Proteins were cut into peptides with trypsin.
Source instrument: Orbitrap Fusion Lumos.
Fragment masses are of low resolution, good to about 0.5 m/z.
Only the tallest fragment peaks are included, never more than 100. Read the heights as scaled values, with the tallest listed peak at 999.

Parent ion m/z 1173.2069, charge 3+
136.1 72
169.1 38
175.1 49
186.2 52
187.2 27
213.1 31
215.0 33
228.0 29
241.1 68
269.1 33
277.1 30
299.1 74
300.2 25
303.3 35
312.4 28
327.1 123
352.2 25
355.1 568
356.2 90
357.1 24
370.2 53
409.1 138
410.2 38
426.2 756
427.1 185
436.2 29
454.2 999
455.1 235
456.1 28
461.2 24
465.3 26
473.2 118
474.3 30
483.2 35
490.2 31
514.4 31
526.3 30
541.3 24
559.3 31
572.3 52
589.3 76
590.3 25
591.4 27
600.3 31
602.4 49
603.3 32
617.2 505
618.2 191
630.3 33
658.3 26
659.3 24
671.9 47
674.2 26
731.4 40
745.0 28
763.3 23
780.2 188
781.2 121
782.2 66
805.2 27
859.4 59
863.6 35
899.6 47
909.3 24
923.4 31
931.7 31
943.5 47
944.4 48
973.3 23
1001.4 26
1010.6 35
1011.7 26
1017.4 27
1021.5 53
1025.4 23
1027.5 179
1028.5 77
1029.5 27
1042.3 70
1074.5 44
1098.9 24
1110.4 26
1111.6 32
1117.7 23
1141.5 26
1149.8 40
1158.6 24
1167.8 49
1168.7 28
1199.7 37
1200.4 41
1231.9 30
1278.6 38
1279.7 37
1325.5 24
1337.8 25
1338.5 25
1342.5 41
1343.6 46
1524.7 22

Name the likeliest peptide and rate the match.
#1 [-17.0265]-QENVYYYITTLNENYHM[+15.9949]PAM[+15.9949]PAGAEEGIRK, probability 0.99

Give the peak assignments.
136.1 -> imm(Y), 213.1 -> a2, 241.1 -> b2, 303.3 -> y2, 327.1 -> a3, 355.1 -> b3, 356.2 -> b3+i, 426.2 -> a4, 436.2 -> b4-H2O, 454.2 -> b4, 455.1 -> b4+i, 473.2 -> y4, 474.3 -> y4+i, 602.4 -> y5, 617.2 -> b5, 618.2 -> b5+i, 731.4 -> y6, 763.3 -> b6-NH3, 780.2 -> b6, 781.2 -> b6+i, 859.4 -> y8, 1027.5 -> y10, 1028.5 -> y10+i

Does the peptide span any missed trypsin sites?
Cleavage was missed after R29, for a total of 1.

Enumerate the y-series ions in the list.
y2, y4, y5, y6, y8 and y10.

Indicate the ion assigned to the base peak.
You are looking at b4 at m/z 454.2, which corresponds to the first 4 residues (QENV), charge 1+.

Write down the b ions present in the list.
b2, b3, b4, b5 and b6.